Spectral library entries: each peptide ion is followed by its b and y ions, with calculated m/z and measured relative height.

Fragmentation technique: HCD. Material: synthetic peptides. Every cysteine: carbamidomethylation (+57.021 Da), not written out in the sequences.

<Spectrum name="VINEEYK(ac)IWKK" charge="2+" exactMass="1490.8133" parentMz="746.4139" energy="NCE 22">
<masses>640.338 1279.668 696.880 907.540 461.287 213.160 1036.583 1165.625 1031.541 147.113 275.208 744.477 1217.620 327.203 574.371 918.457 456.245 585.288 748.351 583.316 673.361</masses>
<heights>100.0 48.0 27.0 22.0 21.0 19.0 19.0 15.0 14.0 12.0 12.0 12.0 12.0 11.0 10.0 9.0 6.0 6.0 3.0 2.0 2.0</heights>
<annotation>"y9^2" "y9" "y10^2" "y6" "y3" "b2" "y7" "y8" "b8" "y1" "y2" "y5" "b9" "b3" "y4" "b7" "b4" "b5" "b6" "y8^2" "b10^2"</annotation>
</Spectrum>

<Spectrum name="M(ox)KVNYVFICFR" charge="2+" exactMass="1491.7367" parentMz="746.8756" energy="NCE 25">
<masses>1118.545 1217.614 375.206 742.370 276.138 841.439 1004.502 482.218 751.381 595.302 652.312 175.119 489.249 673.358 1011.533</masses>
<heights>100.0 76.9 69.2 61.5 53.9 53.9 30.8 23.1 23.1 15.4 15.4 7.7 7.7 7.7 7.7</heights>
<annotation>"y8" "y9" "b3" "y5" "b2" "y6" "y7" "y3" "b6" "y4" "b5" "y1" "b4" "y10^2" "b8"</annotation>
</Spectrum>

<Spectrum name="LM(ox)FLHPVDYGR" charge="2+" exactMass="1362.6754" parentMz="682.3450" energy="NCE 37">
<masses>706.352 395.204 261.127 843.411 408.195 175.119 956.495 1103.563 422.209 510.231 609.299 232.140 353.680 658.338</masses>
<heights>100.0 63.0 38.0 30.0 26.0 18.0 9.0 9.0 7.0 7.0 5.0 4.0 4.0 2.0</heights>
<annotation>"y6" "y3" "b2" "y7" "b3" "y1" "y8" "y9" "y7^2" "y4" "y5" "y2" "y6^2" "b5"</annotation>
</Spectrum>